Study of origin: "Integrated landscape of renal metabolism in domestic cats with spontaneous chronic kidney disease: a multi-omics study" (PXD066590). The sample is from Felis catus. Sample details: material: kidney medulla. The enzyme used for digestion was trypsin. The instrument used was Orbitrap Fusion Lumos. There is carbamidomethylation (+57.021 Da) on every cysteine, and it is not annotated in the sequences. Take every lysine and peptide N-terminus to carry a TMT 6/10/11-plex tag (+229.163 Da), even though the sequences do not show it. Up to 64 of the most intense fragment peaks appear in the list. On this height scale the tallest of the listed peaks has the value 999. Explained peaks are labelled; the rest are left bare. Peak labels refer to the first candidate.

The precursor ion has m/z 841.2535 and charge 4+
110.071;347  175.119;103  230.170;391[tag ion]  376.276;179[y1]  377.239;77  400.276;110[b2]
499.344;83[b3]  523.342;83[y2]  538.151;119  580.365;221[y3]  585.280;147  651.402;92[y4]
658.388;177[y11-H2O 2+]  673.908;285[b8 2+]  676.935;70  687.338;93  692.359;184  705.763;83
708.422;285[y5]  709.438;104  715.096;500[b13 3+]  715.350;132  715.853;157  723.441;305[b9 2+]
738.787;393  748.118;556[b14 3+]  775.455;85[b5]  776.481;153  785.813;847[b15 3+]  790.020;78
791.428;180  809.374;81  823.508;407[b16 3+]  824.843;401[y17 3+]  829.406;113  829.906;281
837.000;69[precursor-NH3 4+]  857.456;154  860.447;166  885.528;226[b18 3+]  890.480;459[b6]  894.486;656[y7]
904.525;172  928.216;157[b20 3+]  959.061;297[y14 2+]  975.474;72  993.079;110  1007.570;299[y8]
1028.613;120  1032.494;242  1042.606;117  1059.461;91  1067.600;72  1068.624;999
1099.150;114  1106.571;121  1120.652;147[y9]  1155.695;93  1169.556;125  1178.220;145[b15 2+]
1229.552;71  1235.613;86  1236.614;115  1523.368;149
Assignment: GIVFEDVKVPKENVLIGEGAGFK
Estimated confidence: 0.99
Not ruled out: -
Elemental formula: C145[13C]16H261N31[15N]4O41; Calculated mass: 3360.9832 Da; Backbone bonds with an ion: 15 of 22; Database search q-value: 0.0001; Protein: Medium-chain specific acyl-CoA dehydrogenase, mitochondrial (ALDH1A3, A0ABI7Y1A1); Position in protein: 309-331; Protein's organism: Felis catus; Neutral mass: 3360.985 Da; Residues the ladder does not order: G1-I2, F4-E5, V7-K8, P10-N13, G17-E18